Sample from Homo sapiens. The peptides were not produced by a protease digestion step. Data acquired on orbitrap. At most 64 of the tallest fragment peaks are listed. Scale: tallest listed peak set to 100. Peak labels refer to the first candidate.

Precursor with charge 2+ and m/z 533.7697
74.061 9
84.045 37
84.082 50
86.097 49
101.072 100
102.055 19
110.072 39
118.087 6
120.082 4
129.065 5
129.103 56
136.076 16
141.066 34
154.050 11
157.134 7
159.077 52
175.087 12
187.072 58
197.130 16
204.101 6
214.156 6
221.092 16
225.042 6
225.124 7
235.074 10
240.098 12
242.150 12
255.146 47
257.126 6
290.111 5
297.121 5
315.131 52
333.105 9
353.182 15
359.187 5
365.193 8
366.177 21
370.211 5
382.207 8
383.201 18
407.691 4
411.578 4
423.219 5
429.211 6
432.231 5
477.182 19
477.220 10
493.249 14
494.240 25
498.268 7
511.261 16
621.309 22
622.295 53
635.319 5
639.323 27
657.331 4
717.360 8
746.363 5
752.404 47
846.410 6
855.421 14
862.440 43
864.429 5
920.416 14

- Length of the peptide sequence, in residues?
  9 residues in total.

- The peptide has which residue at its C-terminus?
  It is valine (V).

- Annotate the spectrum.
  101.07 -> imm Q | 187.07 -> b2 | 622.30 -> y5-NH3 | 315.13 -> b3 | 159.08 -> a2 | 86.10 -> imm L/I | 752.40 -> y6 | 255.15 -> y2 | 110.07 -> imm H | 84.05 -> imm E-H2O | 639.32 -> y5 | 494.24 -> y4-NH3 | 366.18 -> y3-NH3 | 102.06 -> imm E | 383.20 -> y3 | 511.26 -> y4 | 493.25 -> y4-H2O | 242.15 -> int QL | 365.19 -> y3-H2O | 498.27 -> int QLQQ | 257.13 -> int QQ | 118.09 -> y1 | 214.16 -> int QL-CO | 297.12 -> b3-H2O | 370.21 -> int QLQ

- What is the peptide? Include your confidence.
  GEQLQQQHV
Assignment confidence: 99%

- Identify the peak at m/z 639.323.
  The m/z 639.323 peak is y5, meaning the last 5 residues (QQQHV), charge 1+.